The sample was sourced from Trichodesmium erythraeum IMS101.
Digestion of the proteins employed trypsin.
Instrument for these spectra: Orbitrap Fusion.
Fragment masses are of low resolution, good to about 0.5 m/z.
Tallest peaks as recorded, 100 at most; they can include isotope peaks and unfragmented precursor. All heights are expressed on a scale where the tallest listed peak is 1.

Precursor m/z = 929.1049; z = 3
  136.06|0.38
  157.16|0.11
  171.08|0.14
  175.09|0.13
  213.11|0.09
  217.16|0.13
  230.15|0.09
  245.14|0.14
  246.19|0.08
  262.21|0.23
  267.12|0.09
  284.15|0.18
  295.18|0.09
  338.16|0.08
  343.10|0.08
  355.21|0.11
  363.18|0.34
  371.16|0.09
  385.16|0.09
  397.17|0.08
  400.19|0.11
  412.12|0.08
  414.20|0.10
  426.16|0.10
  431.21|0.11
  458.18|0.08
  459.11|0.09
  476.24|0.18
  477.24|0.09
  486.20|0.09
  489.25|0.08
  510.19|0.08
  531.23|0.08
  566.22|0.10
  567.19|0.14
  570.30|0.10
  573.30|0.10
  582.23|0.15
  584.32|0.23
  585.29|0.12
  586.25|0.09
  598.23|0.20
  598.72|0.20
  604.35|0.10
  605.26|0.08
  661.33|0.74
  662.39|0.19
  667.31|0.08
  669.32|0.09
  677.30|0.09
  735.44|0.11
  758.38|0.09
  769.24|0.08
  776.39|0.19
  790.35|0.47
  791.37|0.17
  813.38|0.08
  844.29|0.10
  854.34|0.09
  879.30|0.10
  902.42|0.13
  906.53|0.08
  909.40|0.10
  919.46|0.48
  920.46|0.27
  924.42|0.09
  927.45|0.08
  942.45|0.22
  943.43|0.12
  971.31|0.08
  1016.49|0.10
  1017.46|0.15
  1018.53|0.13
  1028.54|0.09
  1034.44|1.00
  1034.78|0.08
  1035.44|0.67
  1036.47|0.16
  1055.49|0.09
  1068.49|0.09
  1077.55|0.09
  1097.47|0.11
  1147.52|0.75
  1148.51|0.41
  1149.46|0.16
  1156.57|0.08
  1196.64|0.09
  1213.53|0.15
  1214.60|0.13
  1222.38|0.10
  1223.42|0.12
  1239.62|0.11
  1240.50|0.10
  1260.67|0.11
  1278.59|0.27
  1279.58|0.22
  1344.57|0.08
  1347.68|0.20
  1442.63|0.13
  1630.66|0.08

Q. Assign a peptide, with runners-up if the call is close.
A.
* ALGQDVTQEITGMYMIDEEGQITSR | 99%

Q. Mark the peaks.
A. 1034.44 y9, 1147.52 y10, 661.33 y6, 919.46 y8, 790.35 y7, 1148.51 y10 iso1, 136.06 immonium Y, 363.18 y3, 1278.59 y11, 920.46 y8 iso1, 262.21 y2, 584.32 b6, 942.45 b9, 1279.58 y11 iso1, 662.39 y6 iso1, 476.24 y4, 791.37 y7 iso1, 1213.53 b12, 1017.46 y9-NH3, 245.14 y2-NH3, 1214.60 b12 iso1, 175.09 y1, 902.42 y8-NH3, 943.43 b9 iso1, 585.29 b6 iso1, 157.16 a2, 604.35 y5, 1016.49 y9-H2O, 924.42 b9-H2O, 1055.49 b10, 813.38 b8, 667.31 b7-H2O, 1156.57 b11, 1344.57 b13

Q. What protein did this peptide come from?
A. Photosystem II reaction center Psb28 protein (psb28, Q112E8), residues 40 to 64.

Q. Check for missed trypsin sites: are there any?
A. Missed sites: 0.

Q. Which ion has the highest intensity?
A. The m/z 1034.44 peak is y9, meaning the last 9 residues (DEEGQITSR), charge 1+.